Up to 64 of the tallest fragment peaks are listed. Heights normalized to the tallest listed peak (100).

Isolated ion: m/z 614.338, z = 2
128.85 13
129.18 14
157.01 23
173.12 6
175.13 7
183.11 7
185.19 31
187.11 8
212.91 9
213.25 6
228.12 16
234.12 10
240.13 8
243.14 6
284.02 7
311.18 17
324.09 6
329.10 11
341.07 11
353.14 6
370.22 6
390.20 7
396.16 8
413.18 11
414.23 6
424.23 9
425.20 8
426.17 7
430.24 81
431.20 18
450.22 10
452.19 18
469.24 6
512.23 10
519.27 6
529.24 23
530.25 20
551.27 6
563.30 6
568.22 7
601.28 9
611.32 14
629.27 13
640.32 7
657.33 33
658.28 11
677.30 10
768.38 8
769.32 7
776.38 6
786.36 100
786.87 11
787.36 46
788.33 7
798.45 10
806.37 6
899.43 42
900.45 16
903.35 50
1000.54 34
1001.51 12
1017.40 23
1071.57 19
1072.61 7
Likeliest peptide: GVATIEQVPTGR
Estimated confidence: 99%
Modifications: none; Formula: C52H90N16O18; Intensity explained: 55%; Bond coverage: 8 of 11; Protein: DNA topoisomerase (ATP-hydrolyzing) (Tery_1901, Q114B8); Location: 249-260
Ion assignments: a2 at 129.18; b2 at 157.01; y1 at 175.13; b3 at 228.12; b4-H2O at 311.18; b4 at 329.10; y4-NH3 at 413.18; b5-H2O at 424.23; y4 at 430.24; y4 M+1 at 431.20; y8²⁺ at 450.22; y5-NH3 at 512.23; y5 at 529.24; y6-NH3 at 640.32; y6 at 657.33; y6 M+1 at 658.28; y7-H2O at 768.38; y7 at 786.36; b8 at 798.45; y8 at 899.43; y8 M+1 at 900.45; y9 at 1000.54; y9 M+1 at 1001.51; y10 at 1071.57; y10 M+1 at 1072.61

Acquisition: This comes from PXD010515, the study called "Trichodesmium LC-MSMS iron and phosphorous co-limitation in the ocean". Material from Trichodesmium erythraeum IMS101 was analysed. Peptides were generated by digestion with trypsin. MS instrument: Orbitrap Fusion. Low-resolution MS/MS; allow 0.5 m/z on fragment masses.